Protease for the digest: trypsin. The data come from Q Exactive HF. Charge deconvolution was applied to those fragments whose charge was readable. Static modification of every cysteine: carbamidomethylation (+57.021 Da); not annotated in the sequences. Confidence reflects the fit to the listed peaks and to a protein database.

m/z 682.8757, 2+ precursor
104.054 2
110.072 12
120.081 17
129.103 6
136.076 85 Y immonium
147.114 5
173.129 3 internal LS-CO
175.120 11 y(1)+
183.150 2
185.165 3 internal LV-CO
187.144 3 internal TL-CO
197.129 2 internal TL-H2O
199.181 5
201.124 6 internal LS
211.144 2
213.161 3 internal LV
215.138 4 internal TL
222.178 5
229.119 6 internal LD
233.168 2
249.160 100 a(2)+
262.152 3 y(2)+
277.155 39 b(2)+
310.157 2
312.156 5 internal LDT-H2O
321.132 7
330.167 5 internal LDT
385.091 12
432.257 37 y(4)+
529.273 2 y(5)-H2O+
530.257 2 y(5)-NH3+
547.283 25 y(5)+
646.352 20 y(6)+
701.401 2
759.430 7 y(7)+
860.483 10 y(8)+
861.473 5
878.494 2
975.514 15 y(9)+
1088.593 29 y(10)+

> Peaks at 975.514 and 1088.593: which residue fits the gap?
Gap 113.079: leucine or isoleucine (L/I), residue mass 113.084.

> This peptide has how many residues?
A total of 12 residues.

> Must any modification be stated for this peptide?
The answer is yes: deamidation on N8.

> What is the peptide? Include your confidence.
- YILDTLVN(deam)GLSR, 99%

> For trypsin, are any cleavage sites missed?
None present.

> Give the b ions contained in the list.
b2.

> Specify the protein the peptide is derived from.
glutamine--fructose-6-phosphate transaminase (isomerizing) (SMACR_00314, A0A8S9A5X9), residues 18 to 29.

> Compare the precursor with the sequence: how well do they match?
The computed m/z is 682.8746; the error is therefore +1.5 ppm.